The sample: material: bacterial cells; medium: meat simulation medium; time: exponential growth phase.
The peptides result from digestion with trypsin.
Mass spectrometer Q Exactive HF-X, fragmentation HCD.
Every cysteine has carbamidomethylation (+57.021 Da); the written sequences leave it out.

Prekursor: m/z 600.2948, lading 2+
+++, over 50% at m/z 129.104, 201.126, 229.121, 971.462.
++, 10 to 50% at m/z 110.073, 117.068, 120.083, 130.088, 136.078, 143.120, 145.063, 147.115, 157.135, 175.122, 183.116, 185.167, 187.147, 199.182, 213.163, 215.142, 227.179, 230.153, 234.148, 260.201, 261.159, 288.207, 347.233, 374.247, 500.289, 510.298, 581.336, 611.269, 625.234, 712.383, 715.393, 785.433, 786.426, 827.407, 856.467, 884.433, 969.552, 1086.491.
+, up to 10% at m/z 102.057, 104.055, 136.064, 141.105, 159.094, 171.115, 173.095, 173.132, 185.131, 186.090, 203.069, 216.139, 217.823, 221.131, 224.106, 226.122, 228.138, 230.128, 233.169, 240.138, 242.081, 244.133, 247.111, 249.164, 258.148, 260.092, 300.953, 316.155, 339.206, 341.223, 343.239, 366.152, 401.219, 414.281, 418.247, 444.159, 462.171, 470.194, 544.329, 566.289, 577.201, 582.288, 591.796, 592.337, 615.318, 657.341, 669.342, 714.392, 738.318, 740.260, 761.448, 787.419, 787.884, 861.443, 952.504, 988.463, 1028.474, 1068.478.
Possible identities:
* LDSGDMAYISK (0.99)
Formula: C51H82N12O19S; Theoretical neutral mass: 1198.5540 Da; Precursor mass error: +17.5 ppm; Matched intensity: 47%; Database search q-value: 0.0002; Measured neutral mass: 1198.575 Da; Order not shown by the fragments: none
Peaks accounted for: 104.055 M immonium, 129.104 y_1-H2O, 130.088 y_1-NH3, 136.078 Y immonium, 147.115 y_1, 201.126 a_2, 216.139 y_2-H2O, 229.121 b_2, 234.148 y_2, 242.081 int DSG-H2O, 260.092 int DSG, 316.155 b_3, 347.233 y_3, 366.152 int MAY, 470.194 b_5-H2O, 510.298 y_4, 581.336 y_5, 712.383 y_6, 827.407 y_7, 884.433 y_8, 971.462 y_9, 1068.478 y_10-H2O, 1086.491 y_10